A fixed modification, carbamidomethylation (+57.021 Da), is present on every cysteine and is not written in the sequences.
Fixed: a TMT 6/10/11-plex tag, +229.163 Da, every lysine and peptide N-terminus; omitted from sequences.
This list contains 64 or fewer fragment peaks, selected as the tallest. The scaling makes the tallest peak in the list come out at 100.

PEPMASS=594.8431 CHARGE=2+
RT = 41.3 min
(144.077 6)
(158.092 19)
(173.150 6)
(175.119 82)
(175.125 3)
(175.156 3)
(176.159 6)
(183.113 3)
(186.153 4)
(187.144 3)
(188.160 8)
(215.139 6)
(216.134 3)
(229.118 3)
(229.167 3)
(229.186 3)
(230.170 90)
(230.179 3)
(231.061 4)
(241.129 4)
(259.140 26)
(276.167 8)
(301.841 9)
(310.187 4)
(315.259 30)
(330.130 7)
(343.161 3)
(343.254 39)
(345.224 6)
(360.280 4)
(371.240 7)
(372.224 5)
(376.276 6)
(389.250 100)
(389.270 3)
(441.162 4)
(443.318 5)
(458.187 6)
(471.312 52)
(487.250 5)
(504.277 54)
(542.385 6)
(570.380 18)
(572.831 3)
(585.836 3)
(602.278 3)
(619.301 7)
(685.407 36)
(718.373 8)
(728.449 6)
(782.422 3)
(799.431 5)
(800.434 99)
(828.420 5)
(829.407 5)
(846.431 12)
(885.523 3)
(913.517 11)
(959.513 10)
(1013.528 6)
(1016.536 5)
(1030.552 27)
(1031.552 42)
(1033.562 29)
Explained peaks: 175.119: y1, 276.167: y2, 389.250: y3, 504.277: y4, 619.301: y5, 718.373: y6, 846.431: y7, 343.254: b1, 471.312: b2, 570.380: b3, 685.407: b4, 800.434: b5, 913.517: b6, 158.092: y1-NH3, 259.140: y2-NH3, 371.240: y3-H2O, 372.224: y3-NH3, 487.250: y4-NH3, 602.278: y5-NH3, 828.420: y7-H2O, 829.407: y7-NH3, 782.422: b5-H2O, 315.259: a1, 443.318: a2, 542.385: a3, 885.523: a6, 585.836: precursor-H2O 2+, 187.144: int LT-CO, 215.139: int LT, 229.118: int DL, 231.061: int DD, 330.130: int VDD, 343.161: int QVD, 458.187: int QVDD, 230.170: intact tag
Shortlist:
1. LQVDDLTR 0.99
Precursor error: +0.3 ppm; Share of listed intensity explained: 77%; Cleavages seen: 7 of 7; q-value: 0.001; Protein: Paramyosin (A0A286QYA2); Residues: 183-190; Residues whose order the peaks leave open: none

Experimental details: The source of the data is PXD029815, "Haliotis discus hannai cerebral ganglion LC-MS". The specimen is from Haliotis discus hannai. The sample: run type: fraction series; material: cerebral ganglion; time of day: 00:00 (group D) and 12:00 (group L) mixed in TMT set. The proteins were cleaved with trypsin. For these measurements the instrument was LTQ FT and fragmentation was done by HCD.